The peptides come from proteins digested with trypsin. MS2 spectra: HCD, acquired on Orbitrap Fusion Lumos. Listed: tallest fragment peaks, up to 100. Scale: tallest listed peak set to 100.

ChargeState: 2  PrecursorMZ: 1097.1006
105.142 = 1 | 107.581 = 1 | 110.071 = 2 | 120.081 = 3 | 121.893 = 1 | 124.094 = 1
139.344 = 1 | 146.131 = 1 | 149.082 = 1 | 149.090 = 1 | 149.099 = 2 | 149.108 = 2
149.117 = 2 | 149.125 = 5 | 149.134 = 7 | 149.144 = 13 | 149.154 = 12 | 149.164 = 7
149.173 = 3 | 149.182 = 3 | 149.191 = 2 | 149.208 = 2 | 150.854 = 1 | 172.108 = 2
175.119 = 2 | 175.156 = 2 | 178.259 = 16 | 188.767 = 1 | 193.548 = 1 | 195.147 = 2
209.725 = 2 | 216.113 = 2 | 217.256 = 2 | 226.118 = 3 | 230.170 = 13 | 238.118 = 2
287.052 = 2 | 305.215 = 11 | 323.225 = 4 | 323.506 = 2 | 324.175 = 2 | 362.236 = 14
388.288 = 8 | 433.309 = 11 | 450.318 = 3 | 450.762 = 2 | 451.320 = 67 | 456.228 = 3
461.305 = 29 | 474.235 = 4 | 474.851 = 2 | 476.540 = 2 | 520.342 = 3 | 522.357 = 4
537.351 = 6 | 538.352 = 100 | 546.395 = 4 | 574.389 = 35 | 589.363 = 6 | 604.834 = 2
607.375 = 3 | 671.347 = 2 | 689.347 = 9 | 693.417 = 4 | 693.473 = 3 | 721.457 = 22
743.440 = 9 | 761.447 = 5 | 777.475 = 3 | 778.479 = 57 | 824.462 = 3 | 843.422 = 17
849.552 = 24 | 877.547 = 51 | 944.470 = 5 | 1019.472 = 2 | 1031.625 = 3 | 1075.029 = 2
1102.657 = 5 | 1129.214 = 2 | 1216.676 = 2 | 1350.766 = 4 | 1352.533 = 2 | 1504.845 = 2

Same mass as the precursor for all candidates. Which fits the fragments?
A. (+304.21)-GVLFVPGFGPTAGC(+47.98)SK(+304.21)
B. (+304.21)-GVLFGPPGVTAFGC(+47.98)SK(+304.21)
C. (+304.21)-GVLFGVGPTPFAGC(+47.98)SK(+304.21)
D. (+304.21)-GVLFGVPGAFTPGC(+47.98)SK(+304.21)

It's D: (+304.21)-GVLFGVPGAFTPGC(+47.98)SK(+304.21). For the b and y ions, the match counts are 8 for A, 9 for B, 11 for C and 15 for D.

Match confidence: very likely
Identified fragments: F immonium 120.081, int(PGA) 226.118, whole tag 305.215, b1 362.236, a2 433.309, y1 451.320, b2 461.305, int(PGAFT) 474.235, y2-H2O 520.342, y2 538.352, a3 546.395, b3 574.389, y3 689.347, b4 721.457, b5 778.479, y5 843.422, a6 849.552, b6 877.547, y6 944.470, b8 1031.625, b9 1102.657, b11 1350.766, b13 1504.845